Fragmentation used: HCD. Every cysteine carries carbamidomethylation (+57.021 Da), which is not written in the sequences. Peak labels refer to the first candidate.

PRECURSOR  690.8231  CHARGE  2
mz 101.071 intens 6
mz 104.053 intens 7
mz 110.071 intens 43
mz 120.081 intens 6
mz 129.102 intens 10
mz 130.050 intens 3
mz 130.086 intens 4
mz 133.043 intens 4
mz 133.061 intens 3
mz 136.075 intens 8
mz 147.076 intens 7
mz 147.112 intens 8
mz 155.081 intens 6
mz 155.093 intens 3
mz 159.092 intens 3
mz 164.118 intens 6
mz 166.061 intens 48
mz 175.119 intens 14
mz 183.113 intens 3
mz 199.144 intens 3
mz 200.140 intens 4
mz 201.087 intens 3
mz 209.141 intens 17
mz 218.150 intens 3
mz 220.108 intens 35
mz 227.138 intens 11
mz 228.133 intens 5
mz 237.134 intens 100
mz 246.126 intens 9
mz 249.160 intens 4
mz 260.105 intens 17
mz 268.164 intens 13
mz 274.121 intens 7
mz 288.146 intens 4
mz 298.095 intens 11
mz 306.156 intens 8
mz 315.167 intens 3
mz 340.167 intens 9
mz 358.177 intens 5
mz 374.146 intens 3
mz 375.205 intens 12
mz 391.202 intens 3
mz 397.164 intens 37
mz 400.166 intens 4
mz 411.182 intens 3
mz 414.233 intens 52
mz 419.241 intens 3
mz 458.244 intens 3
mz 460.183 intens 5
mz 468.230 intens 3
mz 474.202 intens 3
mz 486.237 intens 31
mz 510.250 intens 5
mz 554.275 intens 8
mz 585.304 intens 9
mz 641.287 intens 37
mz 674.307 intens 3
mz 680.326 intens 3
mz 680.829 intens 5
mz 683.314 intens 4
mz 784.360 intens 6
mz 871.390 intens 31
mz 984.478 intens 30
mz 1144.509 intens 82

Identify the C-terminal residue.
The residue is arginine (R).

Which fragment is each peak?
y1+ = 175.12, y2+ = 306.16, y4+ = 554.28, y5+ = 683.31, y6+ = 784.36, y7+ = 871.39, y8+ = 984.48, y9+ = 1144.51, y10++ = 641.29, b2+ = 237.13, b3+ = 397.16, b4+ = 510.25, y2-H2O+ = 288.15, a2+ = 209.14, int CI-CO = 246.13, int CI = 274.12, int HC = 298.10, int HCI = 411.18, imm M = 104.05, imm H = 110.07, imm F = 120.08, imm C(cam) = 133.04

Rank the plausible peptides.
1) VHCISTEFTMR, 99%

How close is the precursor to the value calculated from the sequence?
Error -0.7 ppm vs. calculated m/z 690.8236.

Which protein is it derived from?
Alpha-globin transcription factor CP2 (TFCP2, Q12800), residues 189 to 199.

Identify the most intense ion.
m/z 237.134 = b2+; the first 2 residues (VH), charge 1+.